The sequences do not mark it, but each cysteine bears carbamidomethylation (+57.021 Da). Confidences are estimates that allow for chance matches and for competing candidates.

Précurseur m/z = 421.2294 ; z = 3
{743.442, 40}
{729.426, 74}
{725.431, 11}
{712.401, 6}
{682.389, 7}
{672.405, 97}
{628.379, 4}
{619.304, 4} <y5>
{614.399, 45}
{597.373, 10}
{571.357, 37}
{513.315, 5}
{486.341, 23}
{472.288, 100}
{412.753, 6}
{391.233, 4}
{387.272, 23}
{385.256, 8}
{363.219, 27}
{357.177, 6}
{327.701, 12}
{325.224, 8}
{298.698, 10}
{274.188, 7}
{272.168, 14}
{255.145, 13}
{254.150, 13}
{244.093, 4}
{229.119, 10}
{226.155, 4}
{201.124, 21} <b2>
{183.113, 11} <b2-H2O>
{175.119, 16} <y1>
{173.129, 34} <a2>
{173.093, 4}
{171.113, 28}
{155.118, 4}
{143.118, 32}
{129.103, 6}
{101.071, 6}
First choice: TVNSLKEDLSR, 90%
Modifications: none
Share of listed intensity explained: 11%
Bond coverage: 3 of 10
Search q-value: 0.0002
Protein match: Macrodomain Ter protein (matP, Q9KS02)
Observed mass: 1260.666 Da
Order not fixed by the main ion series: T1-V2, N3-K6, E7-S10

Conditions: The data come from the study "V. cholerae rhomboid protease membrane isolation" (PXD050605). The sample originates from Vibrio cholerae O1 biovar El Tor str. N16961. Recorded for this sample: strain: N16961; material: membrane fraction; fraction: gel band 10. Proteolytic enzyme: trypsin. Spectra were acquired on Orbitrap Fusion Lumos.